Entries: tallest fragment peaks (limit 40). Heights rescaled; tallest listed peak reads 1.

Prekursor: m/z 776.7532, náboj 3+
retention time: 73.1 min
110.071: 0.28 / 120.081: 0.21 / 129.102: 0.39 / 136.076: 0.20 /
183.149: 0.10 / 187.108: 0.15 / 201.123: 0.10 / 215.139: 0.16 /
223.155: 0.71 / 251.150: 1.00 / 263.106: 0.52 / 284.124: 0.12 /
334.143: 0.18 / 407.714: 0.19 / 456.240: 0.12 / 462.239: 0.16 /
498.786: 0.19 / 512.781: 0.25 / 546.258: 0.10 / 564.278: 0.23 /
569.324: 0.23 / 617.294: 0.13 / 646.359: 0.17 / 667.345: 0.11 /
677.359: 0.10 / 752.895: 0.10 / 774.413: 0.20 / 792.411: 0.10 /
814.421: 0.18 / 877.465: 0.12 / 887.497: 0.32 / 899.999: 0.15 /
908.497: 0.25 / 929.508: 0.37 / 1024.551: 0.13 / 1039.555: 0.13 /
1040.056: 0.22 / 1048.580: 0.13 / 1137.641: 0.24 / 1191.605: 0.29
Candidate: HLPTLDHPIIPADYVAIKAPM[Oxidation]
ID confidence: very strong, 98%
Calculated mass: 2327.2348 Da; Precursor mass error: +1.3 ppm; Backbone bonds with an ion: 13 of 20; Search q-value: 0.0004; Protein match: Carbamoyl-phosphate synthase [ammonia], mitochondrial (CPS1, P31327); Protein positions: 1292-1312
Fragment matches: {"imm H": 110.071, "imm Y": 136.076, "int TL": 215.139, "a2+": 223.155, "b2+": 251.150, "y2+": 263.106, "int PAD": 284.124, "y3+": 334.143, "b7++": 407.714, "b8++": 456.240, "y4+": 462.239, "b9++": 512.781, "int PADYV": 546.258, "int PTLDH": 564.278, "b10++": 569.324, "int PADYVA": 617.294, "y6+": 646.359, "b6+": 677.359, "b14++": 792.411, "b7+": 814.421, "b16++": 877.465, "y8+": 908.497, "b9+": 1024.551, "y19++": 1039.555, "y19++ 13C": 1040.056, "b10+": 1137.641, "y11+": 1191.605}

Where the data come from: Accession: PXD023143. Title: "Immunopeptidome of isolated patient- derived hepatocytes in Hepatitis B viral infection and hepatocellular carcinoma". In terms of species, the sample is from Homo sapiens. Recorded for this sample: extract: HLA-I bound peptides (immunoprecipitation). Digestion protocol: none (no protease). Spectra from Orbitrap Fusion Lumos, fragmentation method HCD.